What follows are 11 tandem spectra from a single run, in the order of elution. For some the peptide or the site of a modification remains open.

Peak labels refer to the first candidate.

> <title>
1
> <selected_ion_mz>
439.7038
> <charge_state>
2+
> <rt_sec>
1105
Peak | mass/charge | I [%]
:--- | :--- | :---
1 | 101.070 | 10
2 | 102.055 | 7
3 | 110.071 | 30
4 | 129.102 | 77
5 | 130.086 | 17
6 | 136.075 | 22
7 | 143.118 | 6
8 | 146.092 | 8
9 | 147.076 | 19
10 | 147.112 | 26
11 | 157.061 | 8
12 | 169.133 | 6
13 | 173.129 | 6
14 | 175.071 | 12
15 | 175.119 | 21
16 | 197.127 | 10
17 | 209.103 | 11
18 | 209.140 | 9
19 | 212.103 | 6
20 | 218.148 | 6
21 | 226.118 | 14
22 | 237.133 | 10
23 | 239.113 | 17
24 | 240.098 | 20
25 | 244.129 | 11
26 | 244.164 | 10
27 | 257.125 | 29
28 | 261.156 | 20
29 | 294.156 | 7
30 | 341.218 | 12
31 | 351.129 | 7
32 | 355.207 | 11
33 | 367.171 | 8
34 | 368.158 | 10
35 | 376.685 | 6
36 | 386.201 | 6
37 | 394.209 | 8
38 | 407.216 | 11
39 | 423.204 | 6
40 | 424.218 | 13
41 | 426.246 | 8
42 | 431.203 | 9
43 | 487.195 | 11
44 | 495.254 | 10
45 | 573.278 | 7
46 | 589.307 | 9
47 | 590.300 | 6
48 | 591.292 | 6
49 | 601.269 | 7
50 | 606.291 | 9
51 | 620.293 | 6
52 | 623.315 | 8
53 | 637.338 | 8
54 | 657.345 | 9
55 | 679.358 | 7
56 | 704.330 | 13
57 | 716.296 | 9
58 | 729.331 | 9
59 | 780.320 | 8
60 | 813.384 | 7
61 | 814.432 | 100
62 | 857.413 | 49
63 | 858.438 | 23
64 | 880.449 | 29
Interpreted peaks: y1 +K (147.11), y2 +A (218.15), y3 +H (355.21), y4 +A (426.25), y5 +Y (589.31), y6 +D (704.33), b2 +SS (175.07), y1-H2O (129.10), y1-NH3 (130.09), b2-H2O (157.06), a2 (147.08), imm. H (110.07), imm. Y (136.08)
Peptide: SSDYAHAK
ID confidence: probable
Not ruled out: nothing close
Mods: none; Error: +0.1 ppm; Protein match: Uncharacterized protein (g.20466, A0A1B6F4J5); Order taken from the database: none

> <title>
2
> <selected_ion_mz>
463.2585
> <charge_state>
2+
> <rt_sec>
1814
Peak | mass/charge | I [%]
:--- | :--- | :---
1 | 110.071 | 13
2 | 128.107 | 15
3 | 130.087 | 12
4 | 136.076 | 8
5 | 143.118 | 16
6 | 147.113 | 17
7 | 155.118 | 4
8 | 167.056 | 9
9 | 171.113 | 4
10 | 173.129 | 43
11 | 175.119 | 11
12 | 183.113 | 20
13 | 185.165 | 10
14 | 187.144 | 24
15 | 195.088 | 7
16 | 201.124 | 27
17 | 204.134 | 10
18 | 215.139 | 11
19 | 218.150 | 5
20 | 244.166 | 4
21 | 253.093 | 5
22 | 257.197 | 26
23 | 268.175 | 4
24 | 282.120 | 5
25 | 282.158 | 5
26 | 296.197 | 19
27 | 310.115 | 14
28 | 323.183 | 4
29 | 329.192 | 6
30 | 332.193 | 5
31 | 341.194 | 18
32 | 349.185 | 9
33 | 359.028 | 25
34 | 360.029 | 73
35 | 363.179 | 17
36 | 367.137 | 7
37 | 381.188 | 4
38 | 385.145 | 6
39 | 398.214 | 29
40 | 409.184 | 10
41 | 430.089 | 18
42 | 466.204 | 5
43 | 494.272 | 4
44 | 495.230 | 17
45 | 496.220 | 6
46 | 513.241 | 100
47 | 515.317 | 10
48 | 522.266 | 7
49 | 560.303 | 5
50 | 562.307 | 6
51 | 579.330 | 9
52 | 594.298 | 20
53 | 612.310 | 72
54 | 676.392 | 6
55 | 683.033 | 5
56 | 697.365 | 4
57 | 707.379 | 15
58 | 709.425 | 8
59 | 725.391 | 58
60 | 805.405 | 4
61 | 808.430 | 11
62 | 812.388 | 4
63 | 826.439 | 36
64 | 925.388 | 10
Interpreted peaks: y1 +K (147.11), y2 +G (204.13), y3 +H (341.19), y4 +G (398.21), y5 +N(+0.98) (513.24), y6 +V (612.31), y7 +L (725.39), y8 +T (826.44), b2 +VT (201.12), y1-NH3 (130.09), y3-H2O (323.18), y4-NH3 (381.19), y5-NH3 (496.22), y8-H2O (808.43), b2-H2O (183.11), b3-H2O (296.20), a2 (173.13), int(TL-CO) (187.14), int(GH) (195.09), int(TL) (215.14), int(N(+0.98)GH) (310.12), int(N(+0.98)GHG) (367.14), int(VN(+0.98)GH) (409.18), imm. H (110.07)
Peptide: VTLVN(+0.98)GHGK
ID confidence: secure
Not ruled out: nothing close
Mods: deamidation on N5; Error: -0.5 ppm; Protein match: dihydrolipoyl dehydrogenase (g.22764, A0A1B6H2C0); Order taken from the database: none

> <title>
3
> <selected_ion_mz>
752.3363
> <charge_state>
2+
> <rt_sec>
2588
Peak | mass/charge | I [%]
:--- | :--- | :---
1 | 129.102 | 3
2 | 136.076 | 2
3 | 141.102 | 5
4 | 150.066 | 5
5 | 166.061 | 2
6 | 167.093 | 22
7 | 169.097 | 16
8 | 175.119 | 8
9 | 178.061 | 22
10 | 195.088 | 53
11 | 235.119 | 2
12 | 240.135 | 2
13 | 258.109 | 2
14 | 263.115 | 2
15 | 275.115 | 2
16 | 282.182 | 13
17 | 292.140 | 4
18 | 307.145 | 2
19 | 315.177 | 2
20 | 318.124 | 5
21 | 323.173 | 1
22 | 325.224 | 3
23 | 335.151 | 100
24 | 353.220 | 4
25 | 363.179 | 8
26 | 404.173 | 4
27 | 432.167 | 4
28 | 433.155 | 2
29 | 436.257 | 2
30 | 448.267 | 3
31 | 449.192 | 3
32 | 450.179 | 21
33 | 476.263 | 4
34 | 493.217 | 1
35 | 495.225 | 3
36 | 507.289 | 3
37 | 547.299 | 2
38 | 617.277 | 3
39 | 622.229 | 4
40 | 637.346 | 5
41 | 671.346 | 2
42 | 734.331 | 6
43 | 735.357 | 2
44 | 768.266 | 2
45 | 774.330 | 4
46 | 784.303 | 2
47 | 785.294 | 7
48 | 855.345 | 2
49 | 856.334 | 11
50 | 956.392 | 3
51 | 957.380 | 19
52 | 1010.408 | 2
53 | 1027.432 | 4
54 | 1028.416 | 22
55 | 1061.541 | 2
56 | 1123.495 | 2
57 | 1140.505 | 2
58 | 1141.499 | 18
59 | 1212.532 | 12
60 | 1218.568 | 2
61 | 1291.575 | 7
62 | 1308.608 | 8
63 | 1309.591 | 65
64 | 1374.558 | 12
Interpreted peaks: y1 +R (175.12), y2 +C(+57.02) (335.15), y3 +N(+0.98) (450.18), y5 +GD (622.23), y6 +Y (785.29), y7 +A (856.33), y8 +T (957.38), y9 +A (1028.42), y10 +L (1141.50), y11 +A (1212.53), y12 +P (1309.59), b2 +GH (195.09), b3 +P (292.14), b4 +A (363.18), b5 +L (476.26), b6 +A (547.30), y2-NH3 (318.12), y3-H2O (432.17), y3-NH3 (433.16), y6-NH3 (768.27), y9-H2O (1010.41), y10-H2O (1123.50), y12-H2O (1291.58), a2 (167.09), a5 (448.27), int(PA-CO) (141.10), int(PA) (169.10), int(HP) (235.12), int(PAL) (282.18), int(PALA) (353.22), imm. Y (136.08)
Peptide: GHPALATAYGDN(+0.98)C(+57.02)R
ID confidence: secure
Not ruled out: nothing close
Mods: deamidation on N12 and carbamidomethylation on C13; Error: +0.5 ppm; Protein match: Uncharacterized protein (g.17744, A0A1B6F1K6); Order taken from the database: G1-H2, G10-D11

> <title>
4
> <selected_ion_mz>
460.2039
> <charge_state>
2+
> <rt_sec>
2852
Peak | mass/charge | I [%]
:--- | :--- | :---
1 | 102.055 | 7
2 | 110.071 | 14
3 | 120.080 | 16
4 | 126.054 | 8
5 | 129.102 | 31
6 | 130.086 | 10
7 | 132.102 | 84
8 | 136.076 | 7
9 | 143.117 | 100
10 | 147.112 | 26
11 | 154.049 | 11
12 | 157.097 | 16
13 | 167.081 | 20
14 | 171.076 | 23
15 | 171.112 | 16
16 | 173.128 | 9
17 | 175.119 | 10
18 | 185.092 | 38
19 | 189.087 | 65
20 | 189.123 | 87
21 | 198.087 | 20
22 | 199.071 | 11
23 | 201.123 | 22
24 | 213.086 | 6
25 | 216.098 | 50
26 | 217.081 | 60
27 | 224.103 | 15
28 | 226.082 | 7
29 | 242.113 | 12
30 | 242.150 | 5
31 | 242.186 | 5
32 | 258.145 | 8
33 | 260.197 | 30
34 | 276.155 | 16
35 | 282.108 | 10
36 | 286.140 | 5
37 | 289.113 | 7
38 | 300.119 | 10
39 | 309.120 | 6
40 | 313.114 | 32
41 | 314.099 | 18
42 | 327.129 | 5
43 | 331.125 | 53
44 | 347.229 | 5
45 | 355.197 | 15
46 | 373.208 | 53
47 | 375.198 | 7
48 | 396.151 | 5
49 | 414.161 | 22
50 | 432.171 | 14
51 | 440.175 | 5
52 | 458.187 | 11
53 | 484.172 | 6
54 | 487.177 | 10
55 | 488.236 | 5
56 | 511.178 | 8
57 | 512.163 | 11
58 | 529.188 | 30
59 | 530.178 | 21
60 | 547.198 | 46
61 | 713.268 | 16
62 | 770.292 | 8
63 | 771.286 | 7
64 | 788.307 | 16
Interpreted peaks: y1 +K (147.11), y2 +E (276.16), y3 +P (373.21), y4 +D (488.24), b2 +(+57.02)-AS (216.10), b4 +SE (432.17), b5 +D (547.20), y1-H2O (129.10), y1-NH3 (130.09), y2-H2O (258.15), y3-H2O (355.20), b2-H2O (198.09), b4-H2O (414.16), b5-H2O (529.19), imm. E (102.06)
Peptide: (+57.02)-ASSEDPEK
ID confidence: outside chance
Not ruled out: (+57.02)-ASSEDEPK (outside chance)

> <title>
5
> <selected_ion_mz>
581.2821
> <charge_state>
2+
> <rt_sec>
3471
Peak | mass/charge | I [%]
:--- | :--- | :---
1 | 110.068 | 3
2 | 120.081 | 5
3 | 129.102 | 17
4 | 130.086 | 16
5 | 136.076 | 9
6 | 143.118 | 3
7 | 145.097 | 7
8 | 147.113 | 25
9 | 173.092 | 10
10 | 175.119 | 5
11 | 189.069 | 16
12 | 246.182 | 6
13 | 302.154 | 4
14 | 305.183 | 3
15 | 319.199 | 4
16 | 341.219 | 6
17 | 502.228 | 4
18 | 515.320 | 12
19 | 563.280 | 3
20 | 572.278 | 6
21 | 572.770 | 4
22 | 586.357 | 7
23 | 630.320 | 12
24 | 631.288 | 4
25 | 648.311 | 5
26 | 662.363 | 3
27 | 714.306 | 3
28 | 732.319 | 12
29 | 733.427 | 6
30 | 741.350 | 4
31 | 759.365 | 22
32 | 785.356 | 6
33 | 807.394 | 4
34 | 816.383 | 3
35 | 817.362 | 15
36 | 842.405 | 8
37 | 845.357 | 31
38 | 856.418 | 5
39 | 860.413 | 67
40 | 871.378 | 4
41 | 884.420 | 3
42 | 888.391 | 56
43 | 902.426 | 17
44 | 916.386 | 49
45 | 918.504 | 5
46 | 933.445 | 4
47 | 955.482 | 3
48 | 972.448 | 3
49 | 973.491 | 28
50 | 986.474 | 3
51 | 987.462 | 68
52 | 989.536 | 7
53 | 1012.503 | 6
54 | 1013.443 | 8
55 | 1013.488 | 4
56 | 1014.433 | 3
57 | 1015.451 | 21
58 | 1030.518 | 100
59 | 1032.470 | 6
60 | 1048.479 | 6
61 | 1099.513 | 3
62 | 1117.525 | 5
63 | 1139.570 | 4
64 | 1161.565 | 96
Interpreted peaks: y1 +K (147.11), y2 +V (246.18), y6 (759.37), y7 +T (860.41), y8 +L (973.49), y9 +G (1030.52), b2 +MG (189.07), b3 +L (302.15), b8 (916.39), b9 +V (1015.45), y1-H2O (129.10), y1-NH3 (130.09), y6-H2O (741.35), y7-H2O (842.41), y8-H2O (955.48), y9-H2O (1012.50), y9-NH3 (1013.49), a8 (888.39), a9 (987.46), precursor-H2O^2 (572.28), precursor-NH3^2 (572.77), precursor (1161.57), imm. Y (136.08)
Peptide: MGLTEYQAVK, carrying a sodium ion in place of a proton (+21.982 Da) at an undetermined site
ID confidence: probable
Not ruled out: nothing close
Protein match: arginine kinase (g.35283, A0A1B6EIN3)

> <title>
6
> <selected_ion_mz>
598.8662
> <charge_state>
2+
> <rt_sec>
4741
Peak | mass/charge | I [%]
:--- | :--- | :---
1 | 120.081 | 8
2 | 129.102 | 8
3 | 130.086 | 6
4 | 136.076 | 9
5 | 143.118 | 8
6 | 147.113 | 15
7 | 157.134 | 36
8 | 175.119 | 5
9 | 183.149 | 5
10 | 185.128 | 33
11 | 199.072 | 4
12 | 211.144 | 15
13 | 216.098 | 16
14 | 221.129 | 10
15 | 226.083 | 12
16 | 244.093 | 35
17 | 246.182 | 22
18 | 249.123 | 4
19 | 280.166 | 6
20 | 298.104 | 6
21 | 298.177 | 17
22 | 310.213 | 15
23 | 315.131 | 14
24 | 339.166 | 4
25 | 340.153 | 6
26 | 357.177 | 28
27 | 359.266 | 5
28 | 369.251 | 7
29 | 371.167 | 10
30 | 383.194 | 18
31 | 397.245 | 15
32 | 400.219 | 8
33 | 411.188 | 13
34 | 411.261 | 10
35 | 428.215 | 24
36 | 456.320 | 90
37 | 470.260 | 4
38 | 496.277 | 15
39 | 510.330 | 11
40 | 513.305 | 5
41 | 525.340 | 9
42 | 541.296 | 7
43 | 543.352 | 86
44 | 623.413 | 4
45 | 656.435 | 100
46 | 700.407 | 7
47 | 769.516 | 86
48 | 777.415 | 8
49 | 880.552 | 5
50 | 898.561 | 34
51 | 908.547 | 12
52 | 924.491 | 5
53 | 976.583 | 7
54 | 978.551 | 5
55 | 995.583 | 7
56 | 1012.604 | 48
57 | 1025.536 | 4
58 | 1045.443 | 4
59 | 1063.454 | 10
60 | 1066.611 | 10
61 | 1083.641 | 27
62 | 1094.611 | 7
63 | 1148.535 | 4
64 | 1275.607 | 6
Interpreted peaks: nothing assigned
Peptide: unassigned

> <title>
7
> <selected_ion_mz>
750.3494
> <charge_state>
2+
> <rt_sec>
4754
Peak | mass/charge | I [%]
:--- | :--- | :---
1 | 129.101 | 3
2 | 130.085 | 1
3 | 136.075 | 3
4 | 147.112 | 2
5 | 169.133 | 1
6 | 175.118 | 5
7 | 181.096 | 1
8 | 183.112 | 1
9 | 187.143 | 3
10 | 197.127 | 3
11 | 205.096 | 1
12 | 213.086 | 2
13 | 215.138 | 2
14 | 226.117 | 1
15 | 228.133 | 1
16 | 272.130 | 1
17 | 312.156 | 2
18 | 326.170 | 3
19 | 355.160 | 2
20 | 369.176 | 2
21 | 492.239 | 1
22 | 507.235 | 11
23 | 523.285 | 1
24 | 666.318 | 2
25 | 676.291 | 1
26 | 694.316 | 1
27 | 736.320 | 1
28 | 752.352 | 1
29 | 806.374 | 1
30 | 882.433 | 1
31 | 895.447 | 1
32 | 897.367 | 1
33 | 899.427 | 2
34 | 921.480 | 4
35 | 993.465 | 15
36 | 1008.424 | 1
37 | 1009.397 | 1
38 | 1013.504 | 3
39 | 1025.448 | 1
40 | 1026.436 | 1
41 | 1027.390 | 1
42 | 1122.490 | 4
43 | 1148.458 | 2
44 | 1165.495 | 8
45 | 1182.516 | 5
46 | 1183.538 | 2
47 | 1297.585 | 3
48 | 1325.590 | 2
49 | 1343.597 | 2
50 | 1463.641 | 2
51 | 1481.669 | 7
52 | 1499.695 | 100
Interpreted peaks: y1 +R (175.12), y4 +SMN (507.24), y7 +AID (806.37), y10 +PQE(+21.98) (1182.52), b2 +FG (205.10), b6 (694.32), b9 +AID (993.47), b12 +SMN (1325.59), y2-NH3 (272.13), y10-NH3 (1165.50), a6 (666.32), a12 (1297.59), precursor (1499.70), int(PQE(+21.98)AID) (676.29)
Peptide: FGIPQEAIDSMNR, carrying a sodium ion in place of a proton (+21.982 Da) at an undetermined site
ID confidence: uncertain
Not ruled out: nothing close

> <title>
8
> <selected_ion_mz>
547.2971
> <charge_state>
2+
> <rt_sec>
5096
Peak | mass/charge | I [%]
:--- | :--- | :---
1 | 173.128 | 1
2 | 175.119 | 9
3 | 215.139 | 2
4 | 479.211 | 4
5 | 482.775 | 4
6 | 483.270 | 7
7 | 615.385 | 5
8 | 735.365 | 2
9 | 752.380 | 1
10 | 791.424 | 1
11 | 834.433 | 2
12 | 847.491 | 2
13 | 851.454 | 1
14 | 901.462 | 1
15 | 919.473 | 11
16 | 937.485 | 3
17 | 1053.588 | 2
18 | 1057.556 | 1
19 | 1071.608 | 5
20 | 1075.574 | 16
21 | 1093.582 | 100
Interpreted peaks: nothing assigned
Peptide: no peptide assigned

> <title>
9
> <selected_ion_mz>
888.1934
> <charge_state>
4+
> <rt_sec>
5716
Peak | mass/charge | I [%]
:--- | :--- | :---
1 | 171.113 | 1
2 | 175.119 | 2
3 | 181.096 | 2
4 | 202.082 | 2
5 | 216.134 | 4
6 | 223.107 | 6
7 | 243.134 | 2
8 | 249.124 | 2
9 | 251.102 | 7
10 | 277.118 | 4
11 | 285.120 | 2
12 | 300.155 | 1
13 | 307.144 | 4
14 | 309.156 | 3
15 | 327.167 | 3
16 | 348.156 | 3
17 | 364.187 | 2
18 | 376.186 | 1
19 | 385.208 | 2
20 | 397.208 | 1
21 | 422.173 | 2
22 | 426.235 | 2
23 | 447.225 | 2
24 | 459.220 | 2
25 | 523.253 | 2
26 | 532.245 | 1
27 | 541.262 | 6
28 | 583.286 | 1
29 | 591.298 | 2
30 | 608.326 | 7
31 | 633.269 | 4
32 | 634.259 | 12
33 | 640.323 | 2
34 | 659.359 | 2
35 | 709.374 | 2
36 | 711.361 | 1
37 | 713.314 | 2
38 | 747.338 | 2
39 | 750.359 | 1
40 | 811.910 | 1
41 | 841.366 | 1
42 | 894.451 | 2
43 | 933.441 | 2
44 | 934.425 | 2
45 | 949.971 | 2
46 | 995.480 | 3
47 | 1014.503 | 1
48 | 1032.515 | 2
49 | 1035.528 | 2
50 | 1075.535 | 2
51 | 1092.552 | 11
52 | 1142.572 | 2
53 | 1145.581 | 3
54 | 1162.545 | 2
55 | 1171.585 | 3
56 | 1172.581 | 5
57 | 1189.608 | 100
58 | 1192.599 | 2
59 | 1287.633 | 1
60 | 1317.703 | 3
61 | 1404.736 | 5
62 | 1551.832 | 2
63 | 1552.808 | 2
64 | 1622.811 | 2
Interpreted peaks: y1 +R (175.12), y5 (608.33), y6 +T (709.37), y8 +NA (894.45), y10 +PT (1092.55), y11 +P (1189.61), y11^3 (397.21), y12 +K (1317.70), y12^2 (659.36), y13 +S (1404.74), y17^2 (949.97), b2 +SY (251.10), b3 +I (364.19), b6 +EGY (713.31), b7 +Q (841.37), y5-NH3 (591.30), y10-NH3 (1075.54), y11-H2O (1171.59), y11-NH3 (1172.58), b5-H2O (532.25), a2 (223.11), int(VA) (171.11), int(SK) (216.13), int(IE) (243.13), int(FE-CO) (249.12), int(FE) (277.12), int(IEG) (300.16), int(QPT-H2O) (309.16), int(QPT) (327.17), int(FEA) (348.16), int(VFE) (376.19), int(VDVA) (385.21), int(PTQV) (426.24), int(AVFE) (447.23), int(PTQVD) (541.26)
Peptide: SYIEGYQPTQVDVAVFEAFSKPPTNATPHAQR at M+1
ID confidence: probable
Not ruled out: nothing close
Mods: none; Protein match: Translation elongation factor EF1B beta/delta subunit guanine nucleotide exchange domain-containing protein (g.14275, A0A1B6FA78); Order taken from the database: S1-Y2, E4-Y6, P8-V15, F16-F19, P23-T24, N25-A26, P28-Q31

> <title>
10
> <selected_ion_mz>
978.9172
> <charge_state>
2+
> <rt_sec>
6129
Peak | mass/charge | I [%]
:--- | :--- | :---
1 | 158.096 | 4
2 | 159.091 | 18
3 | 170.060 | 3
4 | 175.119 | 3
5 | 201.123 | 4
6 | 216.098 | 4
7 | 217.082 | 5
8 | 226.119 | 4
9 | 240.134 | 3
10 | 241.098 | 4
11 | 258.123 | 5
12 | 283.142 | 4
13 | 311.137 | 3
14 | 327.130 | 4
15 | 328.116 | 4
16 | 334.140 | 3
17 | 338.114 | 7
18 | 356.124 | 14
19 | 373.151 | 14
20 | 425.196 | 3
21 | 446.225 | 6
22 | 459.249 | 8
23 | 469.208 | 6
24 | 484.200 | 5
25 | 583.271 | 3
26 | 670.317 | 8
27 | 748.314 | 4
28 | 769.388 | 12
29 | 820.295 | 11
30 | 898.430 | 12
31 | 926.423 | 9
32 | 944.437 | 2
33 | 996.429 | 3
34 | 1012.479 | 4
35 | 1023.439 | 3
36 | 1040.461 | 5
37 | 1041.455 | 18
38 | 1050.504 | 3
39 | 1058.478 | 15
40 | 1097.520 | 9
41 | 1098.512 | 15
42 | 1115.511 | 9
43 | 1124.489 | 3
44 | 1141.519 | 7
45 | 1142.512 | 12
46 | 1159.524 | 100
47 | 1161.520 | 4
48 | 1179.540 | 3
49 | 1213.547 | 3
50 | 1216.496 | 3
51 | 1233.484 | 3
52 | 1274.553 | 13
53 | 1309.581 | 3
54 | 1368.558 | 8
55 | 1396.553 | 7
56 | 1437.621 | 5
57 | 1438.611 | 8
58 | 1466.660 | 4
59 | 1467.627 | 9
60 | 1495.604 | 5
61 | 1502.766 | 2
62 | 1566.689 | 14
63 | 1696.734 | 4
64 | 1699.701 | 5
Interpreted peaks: y4 (484.20), y5 +V (583.27), y10 (1159.52), y11 +D (1274.55), y12 +Y (1437.62), y14 +DF (1699.70), b2 +WA (258.12), b3 +D (373.15), b8 (1023.44), b9 +T (1124.49), y2-H2O (216.10), y2-NH3 (217.08), y10-H2O (1141.52), y10-NH3 (1142.51), y13-H2O (1566.69), int(PQ) (226.12), int(FY-CO) (283.14), int(FY) (311.14), int(ADF) (334.14), imm. W (159.09)
Peptide: WADFYDPQTSYVVENT plus a sodium ion in place of a proton (+21.982 Da), site not determined
ID confidence: probable
Not ruled out: nothing close
Protein match: Uncharacterized protein (g.19789, A0A1B6F6Y1)

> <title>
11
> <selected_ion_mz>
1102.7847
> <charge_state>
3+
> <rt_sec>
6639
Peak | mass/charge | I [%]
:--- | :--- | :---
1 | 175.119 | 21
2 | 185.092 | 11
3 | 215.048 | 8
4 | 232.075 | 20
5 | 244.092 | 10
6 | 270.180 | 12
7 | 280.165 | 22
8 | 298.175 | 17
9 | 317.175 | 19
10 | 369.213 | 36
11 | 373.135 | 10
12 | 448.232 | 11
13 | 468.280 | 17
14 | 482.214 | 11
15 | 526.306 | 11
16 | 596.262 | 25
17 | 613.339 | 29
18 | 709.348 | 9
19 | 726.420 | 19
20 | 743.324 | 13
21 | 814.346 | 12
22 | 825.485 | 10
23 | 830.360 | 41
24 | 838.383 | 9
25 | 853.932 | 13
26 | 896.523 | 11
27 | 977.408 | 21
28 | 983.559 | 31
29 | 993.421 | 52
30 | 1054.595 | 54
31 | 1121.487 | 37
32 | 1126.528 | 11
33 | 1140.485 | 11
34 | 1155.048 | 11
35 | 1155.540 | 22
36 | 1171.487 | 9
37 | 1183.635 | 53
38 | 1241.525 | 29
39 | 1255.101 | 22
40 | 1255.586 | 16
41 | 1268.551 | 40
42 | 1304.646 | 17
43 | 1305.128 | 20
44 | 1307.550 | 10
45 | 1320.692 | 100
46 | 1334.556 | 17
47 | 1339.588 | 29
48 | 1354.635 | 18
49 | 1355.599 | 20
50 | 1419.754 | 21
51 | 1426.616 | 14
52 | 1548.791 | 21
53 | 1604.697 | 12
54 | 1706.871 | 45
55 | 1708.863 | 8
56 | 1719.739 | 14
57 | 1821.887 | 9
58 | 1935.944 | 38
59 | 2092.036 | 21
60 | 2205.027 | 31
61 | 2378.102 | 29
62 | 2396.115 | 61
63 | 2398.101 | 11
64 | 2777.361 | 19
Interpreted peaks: y1 +R (175.12), y3 +C(+57.02)F (482.21), y5 +FN (743.32), y6 +S (830.36), y7 +Y (993.42), y8 +Q (1121.49), y9 +F (1268.55), y10 +A (1339.59), y11 +S (1426.62), b5 (596.26), b6 +L (709.35), b7 +E (838.38), b10 +M(+15.99)EG (1171.49), b11 +Y (1334.56), y15-H2O^2 (977.41)
Peptide: NIHAC(+57.02)LEM(+15.99)EGYWDDESAFQYSFNC(+57.02)FR at M+1
ID confidence: secure
Not ruled out: nothing close
Mods: carbamidomethylation on C5, oxidation on M8 and carbamidomethylation on C24; Protein match: DUF4773 domain-containing protein (g.30319, A0A1B6H059); Order taken from the database: N1-C5, M8-G10, W12-E15, F22-N23, C24-F25

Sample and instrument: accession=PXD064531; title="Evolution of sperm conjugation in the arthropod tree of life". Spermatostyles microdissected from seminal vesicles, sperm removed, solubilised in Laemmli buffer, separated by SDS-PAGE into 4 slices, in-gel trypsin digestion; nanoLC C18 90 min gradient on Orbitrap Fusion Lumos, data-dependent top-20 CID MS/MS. The sample: organism: Cuerna striata; material: spermatostyles (pooled from several males); extract: SDS-PAGE gel slice, in-gel tryptic digest; fraction: gel slice 4. The digesting enzyme was trypsin. Acquisition instrument: Orbitrap Fusion Lumos.